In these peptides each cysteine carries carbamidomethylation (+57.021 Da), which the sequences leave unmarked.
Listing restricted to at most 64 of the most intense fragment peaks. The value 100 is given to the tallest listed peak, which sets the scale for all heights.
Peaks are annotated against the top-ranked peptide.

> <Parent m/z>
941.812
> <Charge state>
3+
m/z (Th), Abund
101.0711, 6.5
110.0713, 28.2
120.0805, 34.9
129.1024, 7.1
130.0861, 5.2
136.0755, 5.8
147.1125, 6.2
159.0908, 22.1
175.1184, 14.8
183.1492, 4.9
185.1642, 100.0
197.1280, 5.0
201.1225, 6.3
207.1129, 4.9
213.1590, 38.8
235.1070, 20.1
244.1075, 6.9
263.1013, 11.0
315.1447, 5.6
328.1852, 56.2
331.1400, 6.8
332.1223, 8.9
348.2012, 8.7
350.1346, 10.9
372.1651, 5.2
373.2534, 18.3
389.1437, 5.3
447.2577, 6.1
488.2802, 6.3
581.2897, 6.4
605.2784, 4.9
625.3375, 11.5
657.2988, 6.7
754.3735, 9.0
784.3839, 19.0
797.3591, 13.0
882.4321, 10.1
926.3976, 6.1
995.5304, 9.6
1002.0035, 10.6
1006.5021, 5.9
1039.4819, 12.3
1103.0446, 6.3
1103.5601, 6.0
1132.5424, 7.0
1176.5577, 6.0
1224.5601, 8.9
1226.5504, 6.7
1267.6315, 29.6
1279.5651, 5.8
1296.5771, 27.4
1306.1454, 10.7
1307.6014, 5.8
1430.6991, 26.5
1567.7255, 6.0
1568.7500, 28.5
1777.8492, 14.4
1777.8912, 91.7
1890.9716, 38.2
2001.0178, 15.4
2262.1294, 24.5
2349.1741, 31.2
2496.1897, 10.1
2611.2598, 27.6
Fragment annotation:
101.0711: imm(Q)
110.0713: imm(H)
120.0805: imm(F)
136.0755: imm(Y)
159.0908: imm(W)
175.1184: y1+
185.1642: a2+
207.1129: internal FS-CO
213.1590: b2+
235.1070: internal FS
244.1075: internal GW
263.1013: internal DF
315.1447: internal WQ
328.1852: b3+
331.1400: internal SGW
332.1223: internal DFS-H2O
348.2012: internal PLH
350.1346: internal DFS
372.1651: internal GWQ
373.2534: y3+
488.2802: y4+
625.3375: y5+
754.3735: y6+
784.3839: y13++
882.4321: y7+
995.5304: y8+
1267.6315: y11+
1306.1454: y22++
1430.6991: y12+
1777.8912: y15+
1890.9716: y16+
2001.0178: y17-H2O+
2262.1294: y19+
2349.1741: y20+
2611.2598: y22+
Matches:
1. IVDFSGWQLPLHYGSQIQEHDVVR (50%)
2. IVDFSGWQLPIHYGSQIQEHDVVR (50%)
Precursor neutral mass: 2822.414 Da

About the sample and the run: Proteolytic enzyme: trypsin. Recorded on Q Exactive. The software merged each recognised isotope cluster into one peak at charge 1.